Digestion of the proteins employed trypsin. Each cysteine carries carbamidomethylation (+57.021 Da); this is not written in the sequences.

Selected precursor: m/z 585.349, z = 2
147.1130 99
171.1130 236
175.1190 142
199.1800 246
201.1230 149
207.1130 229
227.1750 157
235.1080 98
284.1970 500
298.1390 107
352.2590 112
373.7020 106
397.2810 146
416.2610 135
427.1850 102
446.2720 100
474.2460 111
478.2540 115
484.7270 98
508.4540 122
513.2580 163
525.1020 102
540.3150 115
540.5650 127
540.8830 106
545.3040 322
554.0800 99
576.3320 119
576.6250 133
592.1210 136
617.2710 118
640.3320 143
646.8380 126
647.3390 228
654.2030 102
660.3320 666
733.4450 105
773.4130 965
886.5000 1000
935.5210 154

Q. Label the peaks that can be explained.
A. y1 +R = 175.1190, y3 +LQ = 416.2610, y4 +E = 545.3040, y5 +D = 660.3320, y6 +L = 773.4130, y7 +L = 886.5000, b2 +GL = 171.1130, b3 +L = 284.1970, b4 +L = 397.2810, LL-CO internal = 199.1800, LL internal = 227.1750

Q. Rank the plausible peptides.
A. GLLLLDELQR
Assignment confidence: 99%

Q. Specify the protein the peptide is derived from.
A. Uncharacterized protein (TGME49_297830, S8FEG9), residues 400 to 409.

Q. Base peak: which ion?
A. What appears at m/z 886.5000 is y7, namely the last 7 residues (LLDELQR), charge 1+.